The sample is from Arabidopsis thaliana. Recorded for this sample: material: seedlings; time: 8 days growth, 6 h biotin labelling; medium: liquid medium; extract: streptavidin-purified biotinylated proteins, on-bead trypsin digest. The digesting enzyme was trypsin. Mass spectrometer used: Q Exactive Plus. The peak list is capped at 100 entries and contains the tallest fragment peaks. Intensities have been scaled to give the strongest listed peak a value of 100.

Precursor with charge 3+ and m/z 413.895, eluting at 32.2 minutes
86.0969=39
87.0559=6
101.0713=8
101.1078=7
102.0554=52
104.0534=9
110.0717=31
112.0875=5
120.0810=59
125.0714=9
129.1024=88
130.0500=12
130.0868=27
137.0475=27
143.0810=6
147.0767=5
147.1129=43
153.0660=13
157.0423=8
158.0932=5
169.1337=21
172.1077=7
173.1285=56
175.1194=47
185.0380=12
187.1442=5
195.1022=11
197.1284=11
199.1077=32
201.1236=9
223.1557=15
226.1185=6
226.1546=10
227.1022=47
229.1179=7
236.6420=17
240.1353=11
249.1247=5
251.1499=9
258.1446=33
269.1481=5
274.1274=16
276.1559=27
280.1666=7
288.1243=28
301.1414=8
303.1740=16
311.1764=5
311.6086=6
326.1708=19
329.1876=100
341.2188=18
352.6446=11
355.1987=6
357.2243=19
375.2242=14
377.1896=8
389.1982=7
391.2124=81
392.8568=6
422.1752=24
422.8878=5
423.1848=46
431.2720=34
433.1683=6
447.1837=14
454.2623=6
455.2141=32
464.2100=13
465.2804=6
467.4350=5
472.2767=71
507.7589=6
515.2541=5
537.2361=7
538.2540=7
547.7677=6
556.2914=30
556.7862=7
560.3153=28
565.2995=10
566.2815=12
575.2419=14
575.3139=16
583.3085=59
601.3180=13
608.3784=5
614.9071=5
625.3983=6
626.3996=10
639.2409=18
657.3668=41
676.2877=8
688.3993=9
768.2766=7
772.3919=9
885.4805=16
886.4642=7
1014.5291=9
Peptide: KPEIDPEKQR - confident
Calculated monoisotopic mass: 1238.6619 Da | Explained intensity: 32% | Backbone bonds with an ion: 9 of 9
Fragment ions: y1 175.12; y2 303.17; y3 431.27; y4 560.32; y5 657.37; y5²⁺ 329.19; y6 772.39; y7 885.48; y8 1014.53; y8²⁺ 507.76; y9²⁺ 556.29; b2 226.15; b3 355.20; b5 583.31; y1-NH3 158.09; b5-H2O 565.30; b5-NH3 566.28; a1 101.11; int IDP 326.17; int PEID 455.21; imm. L/I 86.10; imm. Q 101.07; imm. E 102.06; imm. R-NH3 112.09